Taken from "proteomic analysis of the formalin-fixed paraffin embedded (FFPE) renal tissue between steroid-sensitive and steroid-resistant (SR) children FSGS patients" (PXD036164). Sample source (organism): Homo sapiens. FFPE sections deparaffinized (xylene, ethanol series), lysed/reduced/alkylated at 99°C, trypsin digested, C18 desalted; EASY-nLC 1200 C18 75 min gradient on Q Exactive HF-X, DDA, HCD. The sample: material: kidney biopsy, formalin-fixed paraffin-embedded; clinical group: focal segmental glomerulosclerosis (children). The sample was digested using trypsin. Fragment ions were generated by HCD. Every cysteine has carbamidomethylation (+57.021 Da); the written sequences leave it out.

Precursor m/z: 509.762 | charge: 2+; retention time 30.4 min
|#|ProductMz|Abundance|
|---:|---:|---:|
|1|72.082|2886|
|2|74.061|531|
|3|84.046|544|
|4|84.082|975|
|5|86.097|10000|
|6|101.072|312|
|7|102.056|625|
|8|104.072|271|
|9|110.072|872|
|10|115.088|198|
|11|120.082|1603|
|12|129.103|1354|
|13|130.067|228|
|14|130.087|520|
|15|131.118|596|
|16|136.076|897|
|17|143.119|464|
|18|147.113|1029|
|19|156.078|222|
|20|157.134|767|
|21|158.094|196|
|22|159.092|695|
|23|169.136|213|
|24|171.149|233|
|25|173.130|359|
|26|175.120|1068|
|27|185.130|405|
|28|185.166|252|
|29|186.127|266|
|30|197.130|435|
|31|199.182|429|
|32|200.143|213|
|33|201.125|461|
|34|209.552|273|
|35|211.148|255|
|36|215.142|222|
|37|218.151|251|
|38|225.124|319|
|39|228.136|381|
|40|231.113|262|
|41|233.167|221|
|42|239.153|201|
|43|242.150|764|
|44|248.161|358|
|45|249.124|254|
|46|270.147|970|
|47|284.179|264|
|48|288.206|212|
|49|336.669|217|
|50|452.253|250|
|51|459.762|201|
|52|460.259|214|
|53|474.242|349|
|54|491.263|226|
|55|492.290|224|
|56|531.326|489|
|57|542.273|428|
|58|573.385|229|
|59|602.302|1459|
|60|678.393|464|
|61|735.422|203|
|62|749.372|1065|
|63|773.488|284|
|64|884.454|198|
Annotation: {"86.097": "imm L/I", "120.082": "imm F", "157.134": "int AL-CO", "158.094": "y1-NH3+", "175.120": "y1+", "185.130": "int AL", "242.150": "a3+", "270.147": "b3+", "474.242": "b5+", "602.302": "y6+", "749.372": "y7+"}
Candidate sequences: {"(+27.99)-GALFGANANR": 0.35}